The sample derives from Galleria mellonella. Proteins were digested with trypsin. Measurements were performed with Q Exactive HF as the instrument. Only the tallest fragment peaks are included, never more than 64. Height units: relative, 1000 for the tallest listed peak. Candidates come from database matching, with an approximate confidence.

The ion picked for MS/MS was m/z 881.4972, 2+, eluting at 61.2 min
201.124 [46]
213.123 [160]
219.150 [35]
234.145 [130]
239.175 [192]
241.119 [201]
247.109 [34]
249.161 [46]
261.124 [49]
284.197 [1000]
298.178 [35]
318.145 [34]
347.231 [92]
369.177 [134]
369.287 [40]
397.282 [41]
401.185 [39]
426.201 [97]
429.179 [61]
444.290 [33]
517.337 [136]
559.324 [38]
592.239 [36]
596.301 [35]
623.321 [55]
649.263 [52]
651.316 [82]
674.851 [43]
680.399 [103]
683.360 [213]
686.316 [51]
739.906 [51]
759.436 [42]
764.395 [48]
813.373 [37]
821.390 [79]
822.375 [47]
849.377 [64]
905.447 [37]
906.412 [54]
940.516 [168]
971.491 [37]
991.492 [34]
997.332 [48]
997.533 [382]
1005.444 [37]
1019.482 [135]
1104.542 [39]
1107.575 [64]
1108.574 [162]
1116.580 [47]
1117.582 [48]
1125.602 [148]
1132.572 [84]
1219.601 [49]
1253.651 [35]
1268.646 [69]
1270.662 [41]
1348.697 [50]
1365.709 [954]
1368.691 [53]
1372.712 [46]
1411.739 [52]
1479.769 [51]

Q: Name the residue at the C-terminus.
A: K, that is, lysine.

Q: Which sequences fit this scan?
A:
1. GLIIPE(me)QGPYYGILSK, fairly high, 90%

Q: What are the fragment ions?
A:
ion	m/z
internal LS	201.124
internal PE(me)-28	213.123
y2	234.145
internal PE(me)	241.119
internal PY	261.124
b3	284.197
internal GPY	318.145
y3	347.231
internal PE(me)Q	369.177
a4	369.287
b4	397.282
internal PE(me)QG	426.201
y5	517.337
y12-17^2+	674.851
y6	680.399
y12^2+	683.360
internal PE(me)QGPY	686.316
y13^2+	739.906
y8	940.516
y9	997.533
y10-18	1107.575
y10-17	1108.574
y10	1125.602
y11	1268.646
y12-17	1348.697
y12	1365.709

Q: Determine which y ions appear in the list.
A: y2, y3, y5, y6, y8, y9, y10, y11, y12 and y13.

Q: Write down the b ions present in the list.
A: b3 and b4.